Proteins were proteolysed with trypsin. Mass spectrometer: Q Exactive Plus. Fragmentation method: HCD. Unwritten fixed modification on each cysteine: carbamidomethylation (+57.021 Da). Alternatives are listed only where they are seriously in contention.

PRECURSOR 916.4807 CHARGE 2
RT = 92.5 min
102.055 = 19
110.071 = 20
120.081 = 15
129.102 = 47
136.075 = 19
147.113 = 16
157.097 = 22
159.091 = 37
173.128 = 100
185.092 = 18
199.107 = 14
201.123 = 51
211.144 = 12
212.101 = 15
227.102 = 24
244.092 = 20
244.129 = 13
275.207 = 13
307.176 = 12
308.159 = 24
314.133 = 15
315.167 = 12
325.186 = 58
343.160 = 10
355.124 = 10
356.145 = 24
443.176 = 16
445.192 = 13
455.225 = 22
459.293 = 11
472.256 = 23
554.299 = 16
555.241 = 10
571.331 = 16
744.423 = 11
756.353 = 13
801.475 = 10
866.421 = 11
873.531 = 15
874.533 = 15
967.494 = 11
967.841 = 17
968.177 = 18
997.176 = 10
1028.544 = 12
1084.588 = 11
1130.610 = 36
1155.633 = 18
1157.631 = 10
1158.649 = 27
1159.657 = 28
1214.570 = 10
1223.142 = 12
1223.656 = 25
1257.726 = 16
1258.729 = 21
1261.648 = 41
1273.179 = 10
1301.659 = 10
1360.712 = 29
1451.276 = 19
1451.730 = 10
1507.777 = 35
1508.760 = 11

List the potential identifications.
NPIFVMGDTLAVDALQK - 99%

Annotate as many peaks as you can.
  120.08 imm. F
  129.10 y1-H2O
  147.11 y1
  212.10 b2
  307.18 b3-H2O
  308.16 b3-NH3
  325.19 b3
  455.23 b4-NH3
  459.29 y4
  472.26 b4
  554.30 b5-NH3
  571.33 b5
  744.42 y7
  1130.61 y11
  1261.65 y12
  1360.71 y13
  1507.78 y14

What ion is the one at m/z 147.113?
m/z 147.113 represents y1, namely the last residue (K), charge 1+.